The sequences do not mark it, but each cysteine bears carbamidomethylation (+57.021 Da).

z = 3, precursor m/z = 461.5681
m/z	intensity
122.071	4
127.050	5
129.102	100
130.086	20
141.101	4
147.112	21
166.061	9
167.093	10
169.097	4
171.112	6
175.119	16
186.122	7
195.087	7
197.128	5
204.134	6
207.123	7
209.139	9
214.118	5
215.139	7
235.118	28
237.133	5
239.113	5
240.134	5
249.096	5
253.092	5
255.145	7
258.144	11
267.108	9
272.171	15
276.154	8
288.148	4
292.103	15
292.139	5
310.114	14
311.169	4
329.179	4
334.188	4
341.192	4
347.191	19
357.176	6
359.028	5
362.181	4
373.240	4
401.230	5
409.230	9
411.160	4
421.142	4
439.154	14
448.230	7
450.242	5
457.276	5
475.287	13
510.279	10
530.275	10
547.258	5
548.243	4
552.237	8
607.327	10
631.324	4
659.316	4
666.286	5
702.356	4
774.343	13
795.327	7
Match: GDHELNEIKAEK
Certainty: 0.99
Modified residues: none | Chemical formula: C58H95N17O22 | Calculated mass: 1381.6838 Da | Mass error: -0.9 ppm | Matched intensity: 46% | From protein: Proline--tRNA ligase (proS, B4F249) | Organism: Proteus mirabilis | Order not shown by the fragments: G1-H3
What each peak is: 147.11 = y1; 276.15 = y2; 347.19 = y3; 475.29 = y4; 310.11 = b3; 439.15 = b4; 552.24 = b5; 666.29 = b6; 795.33 = b7; 129.10 = y1-H2O; 130.09 = y1-NH3; 258.14 = y2-H2O; 329.18 = y3-H2O; 457.28 = y4-H2O; 292.10 = b3-H2O; 421.14 = b4-H2O; 411.16 = a4; 357.18 = int ELN

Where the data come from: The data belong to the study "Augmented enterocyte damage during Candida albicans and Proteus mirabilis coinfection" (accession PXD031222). Species listed for the study: Candida albicans and Proteus mirabilis HI4320. Conditions of this sample: strain: HI4320; medium: KBM cell culture medium; treatment: none (unconditioned medium); time: 5 h. For digestion, trypsin was used. Acquisition instrument: Q Exactive HF.